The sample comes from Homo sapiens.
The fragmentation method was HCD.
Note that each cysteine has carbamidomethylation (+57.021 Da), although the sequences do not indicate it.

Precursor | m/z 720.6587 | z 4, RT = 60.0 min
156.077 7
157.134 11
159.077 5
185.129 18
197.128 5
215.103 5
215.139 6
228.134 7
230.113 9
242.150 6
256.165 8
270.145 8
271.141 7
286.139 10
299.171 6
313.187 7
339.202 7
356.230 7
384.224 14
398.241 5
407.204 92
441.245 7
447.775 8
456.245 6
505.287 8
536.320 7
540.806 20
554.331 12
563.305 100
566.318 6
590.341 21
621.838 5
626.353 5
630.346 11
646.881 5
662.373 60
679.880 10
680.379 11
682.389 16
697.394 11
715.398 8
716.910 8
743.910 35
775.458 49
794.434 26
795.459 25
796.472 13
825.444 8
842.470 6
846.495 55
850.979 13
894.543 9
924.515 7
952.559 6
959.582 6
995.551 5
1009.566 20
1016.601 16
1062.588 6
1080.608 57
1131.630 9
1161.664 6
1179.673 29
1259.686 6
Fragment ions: [(156.077, "y1"), (157.134, "a2"), (159.077, "int(TG)"), (185.129, "b2"), (197.128, "int(LT-H2O)"), (215.103, "int(VD)"), (215.139, "int(LT)"), (228.134, "int(VQ)"), (230.113, "int(TGA)"), (242.150, "int(LQ)"), (256.165, "b3"), (271.141, "int(AAGA)"), (286.139, "int(VDA)"), (299.171, "int(GLQ)"), (313.187, "b4"), (356.230, "a5"), (384.224, "b5"), (407.204, "y4"), (441.245, "b6"), (456.245, "int(QLVD)"), (536.320, "b7-H2O"), (554.331, "b7"), (563.305, "y5"), (566.318, "y11^2+"), (621.838, "y12-NH3^2+"), (630.346, "y12^2+"), (662.373, "y6"), (679.880, "y13^2+"), (680.379, "y13^2+ iso1"), (682.389, "b8"), (715.398, "y14^2+"), (743.910, "y15^2+"), (775.458, "y7"), (794.434, "y16^2+"), (842.470, "y17-NH3^2+"), (846.495, "y8"), (850.979, "y17^2+"), (894.543, "b10"), (959.582, "y9"), (1009.566, "b11"), (1016.601, "y10"), (1062.588, "b12-H2O"), (1080.608, "b12"), (1131.630, "y11"), (1161.664, "b13-H2O"), (1179.673, "b13"), (1259.686, "y12")]
Ranked matches:
1) LAAGAGLQLVDAVLTGAVQN(+0.98)GLALVRPPGH [0.99]
Modified residues: deamidation on N20 | Elemental formula: C128H215N37O38 | Theoretical neutral mass: 2878.6029 Da | Precursor mass error: +1.0 ppm | Intensity explained: 83% | Backbone bonds with an ion: 25 of 29 | Species: Homo sapiens | Measured neutral mass: 2878.606 Da